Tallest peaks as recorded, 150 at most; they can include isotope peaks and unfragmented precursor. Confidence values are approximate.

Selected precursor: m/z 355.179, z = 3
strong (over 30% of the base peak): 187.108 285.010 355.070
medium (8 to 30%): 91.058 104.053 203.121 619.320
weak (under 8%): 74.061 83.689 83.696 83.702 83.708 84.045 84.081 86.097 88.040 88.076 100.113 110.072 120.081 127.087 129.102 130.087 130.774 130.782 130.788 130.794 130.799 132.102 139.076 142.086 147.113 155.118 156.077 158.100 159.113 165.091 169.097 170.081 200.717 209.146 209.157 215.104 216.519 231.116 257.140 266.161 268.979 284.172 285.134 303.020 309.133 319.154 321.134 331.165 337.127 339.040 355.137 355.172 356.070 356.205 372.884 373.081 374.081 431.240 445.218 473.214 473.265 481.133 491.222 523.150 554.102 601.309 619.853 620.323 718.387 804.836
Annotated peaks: 74.061 y1++; 84.081 K-NH3 immonium; 88.040 a1; 104.053 M immonium; 110.072 H immonium; 120.081 F immonium; 129.102 y1-H2O; 130.087 y1-NH3; 147.113 y1; 187.108 a2; 215.104 b2; 266.161 y2-H2O; 284.172 y2; 431.240 y3; 445.218 b4; 473.214 internal-STFH; 601.309 y5-H2O; 619.320 y5; 620.323 y5 13C; 718.387 y6
Best hit: DVMVSTFHK (99%)
PTMs: none | Calculated monoisotopic mass: 1062.5168 Da | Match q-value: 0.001 | Protein: Protein S100-A4 (S100A4, P26447) | Location: 10-18 | Protein's organism: Homo sapiens | Measured neutral mass: 1062.515 Da | Order taken from the database: D1-V2, S5-T6

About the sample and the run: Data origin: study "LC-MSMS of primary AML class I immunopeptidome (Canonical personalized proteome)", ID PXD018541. The sample is from Homo sapiens. The sample: material: leukemic blasts; clinical group: acute myeloid leukemia; extract: MHC class I peptides. No digest: the peptides were measured without adding a protease. Spectra from Q Exactive HF.